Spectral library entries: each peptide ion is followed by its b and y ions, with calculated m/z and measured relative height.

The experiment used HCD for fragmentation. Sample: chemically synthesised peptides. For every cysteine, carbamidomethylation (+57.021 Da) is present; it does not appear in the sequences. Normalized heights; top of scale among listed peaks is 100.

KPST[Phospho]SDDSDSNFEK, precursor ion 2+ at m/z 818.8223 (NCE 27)
147.113	24	y1
226.155	100	b2
276.155	19	y2
313.187	6	b3
423.224	12	y3
494.201	6	b4
624.299	49	y5
681.248	9	b12²⁺
696.260	16	b6
754.775	66	y13²⁺
811.287	22	b7
826.358	32	y7
941.385	21	y8
1013.346	26	b9
1056.412	16	y9
1143.444	47	y10
1214.421	13	b11
1361.489	9	b12
1411.490	47	y12
1490.532	12	b13
1508.542	11	y13

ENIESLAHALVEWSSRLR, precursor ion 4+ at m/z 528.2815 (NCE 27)
244.093	9	b2
357.177	2	b3
402.727	6	y6²⁺
451.918	12	y11³⁺
467.249	2	y7²⁺
475.597	18	y12³⁺
513.291	13	y13³⁺
516.783	5	y8²⁺
542.302	100	y14³⁺
573.325	12	y9²⁺
585.316	71	y15³⁺
589.314	2	b11²⁺
608.844	15	y10²⁺
623.011	31	y16³⁺
661.025	3	y17³⁺
677.373	15	y11²⁺
712.891	13	y12²⁺
769.434	4	y13²⁺
812.950	11	y14²⁺
877.471	6	y15²⁺

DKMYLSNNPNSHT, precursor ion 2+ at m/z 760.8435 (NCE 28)
244.129	61	b2
257.124	26	y2
344.156	13	y3
375.170	61	b3
458.199	7	y4
538.233	46	b4
555.252	78	y5
639.283	2	y11²⁺
651.317	41	b5
669.295	24	y6
701.314	22	b12²⁺
703.330	26	y12²⁺
738.349	11	b6
783.338	22	y7
870.370	100	y8
966.435	22	b8
983.454	61	y9
1146.517	57	y10
1177.531	4	b10
1264.563	7	b11
1277.558	26	y11

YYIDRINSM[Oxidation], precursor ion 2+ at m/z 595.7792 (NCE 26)
166.053	11	y1
253.085	17	y2
327.134	39	b2
367.128	5	y3
432.716	3	y7²⁺
440.218	2	b3
480.212	2	y4
514.247	4	y8²⁺
636.313	5	y5
711.346	5	b5
751.340	35	y6
824.430	9	b6
864.424	100	y7
938.473	18	b7
1025.505	8	b8
1027.488	16	y8

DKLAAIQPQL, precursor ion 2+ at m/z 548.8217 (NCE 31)
132.102	7	y1
244.129	9	b2
260.160	17	y2
306.689	3	b6²⁺
357.213	100	y3
370.719	4	b7²⁺
428.250	14	b4
485.272	11	y4
499.287	22	b5
612.372	35	b6
669.393	2	y6
740.430	36	y7
837.483	2	b8
965.541	3	b9

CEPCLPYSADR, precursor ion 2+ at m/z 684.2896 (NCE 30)
175.119	9	y1
290.081	25	b2
354.669	1	y6²⁺
361.183	1	y3
387.133	3	b3
411.211	2	y7²⁺
448.215	4	y4
539.753	63	y9²⁺
547.164	3	b4
611.278	3	y5
660.248	3	b5
708.331	93	y6
821.415	25	y7
981.446	16	y8
1078.499	100	y9

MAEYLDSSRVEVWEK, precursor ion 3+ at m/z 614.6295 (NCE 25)
147.113	3	y1
203.085	28	b2
276.155	3	y2
332.127	12	b3
462.235	3	y3
495.191	2	b4
516.777	1	y8²⁺
560.293	9	y9²⁺
561.303	3	y4
608.275	1	b5
617.807	20	y10²⁺
674.349	27	y11²⁺
755.880	53	y12²⁺
820.402	100	y13²⁺
855.920	81	y14²⁺
1119.579	1	y9

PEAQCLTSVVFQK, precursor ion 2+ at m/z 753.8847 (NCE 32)
147.113	22	y1
227.103	100	b2
275.171	27	y2
298.140	60	b3
422.240	72	y3
426.198	50	b4
521.308	44	y4
586.229	17	b5
620.377	11	y5
699.313	13	b6
707.409	28	y6
800.361	10	b7
808.456	54	y7
887.393	9	b8
921.540	41	y8
986.461	12	b9
1081.571	60	y9
1085.530	18	b10
1209.630	17	y10
1232.598	1	b11
1280.667	40	y11
1409.709	10	y12

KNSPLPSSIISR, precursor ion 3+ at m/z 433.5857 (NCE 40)
175.119	100	y1
243.145	24	b2
262.151	39	y2
330.177	46	b3
375.235	87	y3
380.222	5	y7²⁺
427.230	29	b4
488.319	30	y4
540.314	44	b5
575.351	69	y5
662.383	93	y6
759.436	61	y7

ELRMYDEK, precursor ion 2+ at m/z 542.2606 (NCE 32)
147.113	25	y1
276.155	42	y2
391.182	4	y3
399.235	4	b3
477.739	9	y7²⁺
530.276	2	b4
554.246	2	y4
685.286	3	y5
693.339	5	b5
808.366	100	b6
841.387	3	y6
937.408	21	b7

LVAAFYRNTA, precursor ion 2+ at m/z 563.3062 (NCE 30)
213.160	42	b2
284.197	16	b3
355.234	4	b4
386.193	4	y6²⁺
421.711	1	y7²⁺
461.247	4	y4
624.310	18	y5
771.378	30	y6
821.467	1	b7
842.416	29	y7
913.453	100	y8
935.510	2	b8
1012.521	7	y9

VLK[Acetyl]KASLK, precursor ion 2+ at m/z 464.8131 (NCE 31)
147.113	35	y1
213.160	18	b2
260.197	5	y2
347.229	9	y3
358.737	34	y6²⁺
383.265	12	b3
415.279	66	y7²⁺
418.266	21	y4
546.361	35	y5
582.397	5	b5
716.466	100	y6
782.513	2	b7
829.551	35	y7

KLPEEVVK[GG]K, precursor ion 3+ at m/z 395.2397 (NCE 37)
147.113	20	y1
242.186	16	b2
339.239	9	b3
389.251	100	y2
468.282	21	b4
488.319	57	y3
587.388	14	y4
597.324	16	b5
696.393	4	b6
716.430	5	y5
845.473	5	y6

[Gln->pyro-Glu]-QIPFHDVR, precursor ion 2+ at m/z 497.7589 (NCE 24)
175.119	3	y1
225.123	1	b2
263.640	5	y4²⁺
274.187	50	y2
322.176	5	b3
337.174	1	y5²⁺
385.701	100	y6²⁺
389.214	11	y3
526.273	13	y4
606.303	4	b5
673.342	6	y5
721.330	31	b6
770.394	6	y6
820.399	2	b7